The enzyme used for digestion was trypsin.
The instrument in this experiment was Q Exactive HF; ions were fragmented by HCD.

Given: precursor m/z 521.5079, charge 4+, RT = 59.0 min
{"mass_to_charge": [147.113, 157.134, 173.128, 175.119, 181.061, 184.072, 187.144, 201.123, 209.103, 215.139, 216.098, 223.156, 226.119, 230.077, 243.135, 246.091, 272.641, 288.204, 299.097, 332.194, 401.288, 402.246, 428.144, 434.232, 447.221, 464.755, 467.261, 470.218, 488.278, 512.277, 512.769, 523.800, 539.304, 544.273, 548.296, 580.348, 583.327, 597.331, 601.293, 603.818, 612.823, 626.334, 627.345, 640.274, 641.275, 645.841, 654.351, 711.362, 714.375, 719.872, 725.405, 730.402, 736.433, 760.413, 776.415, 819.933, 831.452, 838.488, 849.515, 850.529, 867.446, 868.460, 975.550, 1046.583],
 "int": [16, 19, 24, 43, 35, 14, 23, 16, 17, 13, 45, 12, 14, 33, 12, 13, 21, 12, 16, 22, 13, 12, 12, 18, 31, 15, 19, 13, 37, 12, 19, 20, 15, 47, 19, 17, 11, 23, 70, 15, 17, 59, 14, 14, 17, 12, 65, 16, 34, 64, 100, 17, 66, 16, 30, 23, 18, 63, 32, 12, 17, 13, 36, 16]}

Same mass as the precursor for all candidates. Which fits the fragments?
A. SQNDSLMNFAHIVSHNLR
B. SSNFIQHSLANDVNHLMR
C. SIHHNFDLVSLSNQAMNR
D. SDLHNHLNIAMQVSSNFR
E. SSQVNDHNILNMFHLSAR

It's A: SQNDSLMNFAHIVSHNLR.

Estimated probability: 99%
Ion assignments: y1 +R at 175.119, y2 +L at 288.204, y3 +N at 402.246, y4 +H at 539.304, y5 +S at 626.334, y6 +V at 725.405, y7 +I at 838.488, y8 +H at 975.550, y8++ at 488.278, y9 +A at 1046.583, y9++ at 523.800, y10++ +F at 597.331, y11++ +N at 654.351, y12++ +M at 719.872, y13++ +L at 776.415, y14++ +S at 819.933, b2 +SQ at 216.098, y11-NH3++ at 645.841, y12-NH3++ at 711.362, b4-NH3 at 428.144, internal-SL-CO at 173.128, internal-SL at 201.123, internal-AH at 209.103, internal-ND at 230.077, internal-MN at 246.091, internal-NFAH at 470.218